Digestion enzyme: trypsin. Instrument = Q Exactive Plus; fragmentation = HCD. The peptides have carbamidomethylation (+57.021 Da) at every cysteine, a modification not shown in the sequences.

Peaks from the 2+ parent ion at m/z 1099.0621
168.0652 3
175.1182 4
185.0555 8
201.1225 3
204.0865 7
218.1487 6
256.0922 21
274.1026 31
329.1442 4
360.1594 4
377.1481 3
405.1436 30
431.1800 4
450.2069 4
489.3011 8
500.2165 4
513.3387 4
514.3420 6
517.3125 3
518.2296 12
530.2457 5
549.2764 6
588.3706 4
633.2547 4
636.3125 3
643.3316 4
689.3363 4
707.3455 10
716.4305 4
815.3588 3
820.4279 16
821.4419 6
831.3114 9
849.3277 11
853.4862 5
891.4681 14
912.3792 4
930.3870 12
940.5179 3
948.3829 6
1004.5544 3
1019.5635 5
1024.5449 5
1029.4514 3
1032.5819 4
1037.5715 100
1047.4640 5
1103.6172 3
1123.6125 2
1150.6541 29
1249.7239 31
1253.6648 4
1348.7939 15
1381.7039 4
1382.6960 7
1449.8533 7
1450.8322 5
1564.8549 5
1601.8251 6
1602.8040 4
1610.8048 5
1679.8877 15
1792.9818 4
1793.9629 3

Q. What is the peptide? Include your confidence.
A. DSAMIDDTVVIPSHQVSALAK, probability 0.99

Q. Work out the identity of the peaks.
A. 218.1487 = y2; 489.3011 = y5; 588.3706 = y6; 716.4305 = y7; 853.4862 = y8; 940.5179 = y9; 1037.5715 = y10; 1150.6541 = y11; 1249.7239 = y12; 1348.7939 = y13; 1449.8533 = y14; 1564.8549 = y15; 1679.8877 = y16; 1792.9818 = y17; 274.1026 = b3; 405.1436 = b4; 518.2296 = b5; 633.2547 = b6; 849.3277 = b8; 1047.4640 = b10; 201.1225 = y2-NH3; 1019.5635 = y10-H2O; 185.0555 = b2-H2O; 256.0922 = b3-H2O; 500.2165 = b5-H2O; 831.3114 = b8-H2O; 930.3870 = b9-H2O; 1029.4514 = b10-H2O; 377.1481 = a4; 360.1594 = int MID; 450.2069 = int PSHQ; 549.2764 = int PSHQV; 636.3125 = int PSHQVS

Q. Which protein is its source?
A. Ankyrin-2 (Ank2, Q8C8R3), residues 918 to 938.

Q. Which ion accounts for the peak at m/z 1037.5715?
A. m/z 1037.5715 is due to y10, that is, the last 10 residues (PSHQVSALAK), charge 1+.